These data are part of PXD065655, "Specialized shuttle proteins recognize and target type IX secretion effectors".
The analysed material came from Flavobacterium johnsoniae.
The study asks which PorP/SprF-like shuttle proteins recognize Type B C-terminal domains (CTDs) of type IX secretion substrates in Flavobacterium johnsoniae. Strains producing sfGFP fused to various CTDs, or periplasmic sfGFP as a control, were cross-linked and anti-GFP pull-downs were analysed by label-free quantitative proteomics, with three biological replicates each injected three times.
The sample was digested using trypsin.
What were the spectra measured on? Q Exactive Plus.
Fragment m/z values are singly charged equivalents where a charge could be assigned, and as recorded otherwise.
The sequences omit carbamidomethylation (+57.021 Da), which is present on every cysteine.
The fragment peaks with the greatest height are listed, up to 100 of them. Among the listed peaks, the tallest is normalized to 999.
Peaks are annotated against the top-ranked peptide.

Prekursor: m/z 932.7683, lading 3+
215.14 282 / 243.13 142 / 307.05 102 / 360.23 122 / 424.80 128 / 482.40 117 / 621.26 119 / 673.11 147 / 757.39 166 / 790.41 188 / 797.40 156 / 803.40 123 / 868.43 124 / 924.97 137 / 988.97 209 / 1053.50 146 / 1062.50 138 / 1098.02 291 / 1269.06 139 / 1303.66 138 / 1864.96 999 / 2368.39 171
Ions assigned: y3 +GKR = 360.23, y7 = 797.40, y8 +A = 868.43, b2 +IE = 243.13, y14-NH3^2 = 757.39, y24-NH3^2 = 1269.06, a2 = 215.14
Top candidate: IEGAGM[Oxidation]AFENETIDYGTIAHNADGKR
How sure: tentative